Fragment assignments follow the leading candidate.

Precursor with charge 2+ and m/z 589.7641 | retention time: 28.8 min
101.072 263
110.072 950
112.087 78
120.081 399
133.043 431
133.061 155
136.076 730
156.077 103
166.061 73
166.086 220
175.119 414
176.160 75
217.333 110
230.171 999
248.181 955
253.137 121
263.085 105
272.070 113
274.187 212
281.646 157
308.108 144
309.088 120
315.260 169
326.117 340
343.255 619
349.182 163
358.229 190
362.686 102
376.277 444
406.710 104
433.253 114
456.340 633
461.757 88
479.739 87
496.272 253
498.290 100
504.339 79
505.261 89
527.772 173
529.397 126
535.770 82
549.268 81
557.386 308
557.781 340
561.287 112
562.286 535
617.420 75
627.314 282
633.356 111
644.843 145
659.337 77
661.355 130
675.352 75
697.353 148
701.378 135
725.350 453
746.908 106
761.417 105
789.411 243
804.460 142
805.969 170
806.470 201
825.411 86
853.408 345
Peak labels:
- y1 +F, 166.086
- y2 +C(+57.02), 326.117
- b1 +(+229.16)-Q, 358.229
- b2 +M(+15.99), 505.261
- b3 +G, 562.286
- b4 +Y, 725.350
- b5 +Q, 853.408
- y2-18, 308.108
- b3-64, 498.290
- b4-64, 661.355
- b5-64, 789.411
- a4, 697.353
- a5, 825.411
- imm Q, 101.072
- imm F, 120.081
- imm C(cam), 133.043
- imm Y, 136.076
- intact tag, 230.171
Leading candidate: (+229.16)-QM(+15.99)GYQC(+57.02)F (prob. 0.99)
PTMs: a TMT 6/10/11-plex tag on the N-terminus, oxidation on M2 and carbamidomethylation on C6
Calculated monoisotopic mass: 1177.5099 Da
Share of listed intensity explained: 38%
Bonds covered: 6 of 6
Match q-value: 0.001
Taxon: Rattus norvegicus
Measured neutral mass: 1177.514 Da

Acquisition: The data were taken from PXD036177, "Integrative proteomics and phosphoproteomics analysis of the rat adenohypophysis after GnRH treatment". The material is from Rattus norvegicus. Recorded for this sample: material: adenohypophysis; multiplexed conditions: negative control and GnRH (gonadorelin) treated. Digestion of the proteins employed trypsin. For these measurements the instrument was Q Exactive HF and fragmentation was done by HCD.